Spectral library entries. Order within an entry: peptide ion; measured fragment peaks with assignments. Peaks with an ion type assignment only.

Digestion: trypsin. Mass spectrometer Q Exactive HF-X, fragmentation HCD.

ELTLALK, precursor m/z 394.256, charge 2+
102.0569	7	a(1)
129.1042	55	y(1)-H2O
130.0882	44	y(1)-NH3
147.1149	87	y(1)
215.1422	59	a(2)
225.1264	16	b(2)-H2O
242.1890	6	y(2)-H2O
243.1377	3	b(2)
260.2004	41	y(2)
273.1904	9	y(5)++
286.1803	25	int. TLA
326.1757	25	b(3)-H2O
331.2384	100	y(3)
399.2644	5	int. LTLA
439.2632	8	b(4)-H2O
444.3239	41	y(4)
545.3737	75	y(5)
658.4554	3	y(6)
Posterior probability: 99%

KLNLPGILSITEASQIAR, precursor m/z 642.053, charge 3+
101.0728	3	immonium Q
102.0566	5	immonium E
155.0837	5	int. PG
157.1359	7	int. IA-CO
173.1308	13	int. LS-CO
175.1214	22	y(1)
183.1155	11	int. LS-H2O
183.1516	7	int. LP-CO
185.1313	8	int. IA
187.1467	3	int. IT-CO
197.1315	5	int. IT-H2O
200.1410	4	int. LN-CO
201.1263	11	int. LS
203.1051	9	int. TE-CO
211.1472	11	int. LP
214.1575	3	int. QI-CO
215.1424	4	int. IT
216.1013	3	int. SQ
228.1365	5	int. LN
231.1008	16	int. TE
242.1535	3	int. QI
246.1596	17	y(2)
268.1696	9	int. LPG
284.1646	9	int. SIT-H2O
302.1392	4	int. TEA
302.1757	3	int. SIT
341.2231	4	int. LNL
356.2354	3	b(3)
359.2445	16	y(3)
368.7448	2	b(7)++
381.2552	9	int. LPGI
425.2863	3	b(8)++
429.2346	4	y(8)-H2O++
438.2378	5	y(8)++
441.3243	3	a(4)
452.2951	6	b(4)-NH3
459.7984	11	b(9)-H2O++
468.2879	6	int. PGILS
468.8042	10	b(9)++
469.3182	25	b(4)
487.3048	14	y(4)
566.8672	5	b(11)-H2O++
574.3383	55	y(5)
575.8711	7	b(11)++
623.3970	22	b(6)
628.3533	3	y(6)-NH3
631.3864	3	b(12)-H2O++
645.3759	77	y(6)
708.4833	5	a(7)
719.4360	4	b(14)++
736.4820	55	b(7)
756.4093	4	y(7)-H2O
774.4212	55	y(7)
849.5674	21	b(8)
857.4573	5	y(8)-H2O
875.4691	100	y(8)
918.5901	30	b(9)-H2O
936.6013	30	b(9)
988.5558	12	y(9)
1031.6691	3	b(10)-H2O
1049.6885	9	b(10)
1057.5715	4	y(10)-H2O
1075.5867	21	y(10)
1132.7264	3	b(11)-H2O
1150.7388	3	b(11)
Posterior probability: 99%

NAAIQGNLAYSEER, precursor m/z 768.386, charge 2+
101.0728	3	immonium Q
136.0777	2	immonium Y
157.1358	8	int. AI-CO
158.0947	14	a(2)
169.0633	3	b(2)-NH3
175.1214	12	y(1)
185.1313	6	int. AI
186.0900	65	b(2)
229.1330	20	a(3)
239.1170	4	b(3)-H2O
240.1014	8	b(3)-NH3
242.1536	5	int. IQ
257.1280	100	b(3)
299.1763	2	int. IQG
300.1347	2	int. QGN
304.1655	8	y(2)
313.1917	3	int. AIQ
342.2190	4	a(4)
353.1867	2	b(4)-NH3
370.2136	19	b(4)
413.2219	2	int. IQGN
433.2086	3	y(3)
498.2718	3	b(5)
520.2435	18	y(4)
538.2664	2	b(6)-NH3
555.2950	2	b(6)
574.7786	5	y(10)-H2O++
583.7839	3	y(10)++
652.3167	3	b(7)-NH3
669.3386	1	b(7)
683.3090	19	y(5)
754.3461	25	y(6)
759.3835	1	prec-H2O++
765.4004	2	b(8)-NH3
782.4209	2	b(8)
836.4385	1	b(9)-NH3
867.4312	11	y(7)
981.4758	11	y(8)
1021.4758	3	y(9)-NH3
1038.4994	62	y(9)
1148.5531	5	y(10)-H2O
1149.5371	15	y(10)-NH3
1166.5594	65	y(10)
1279.6454	25	y(11)
1333.6449	1	y(12)-NH3
1350.6852	11	y(12)
Posterior probability: 99%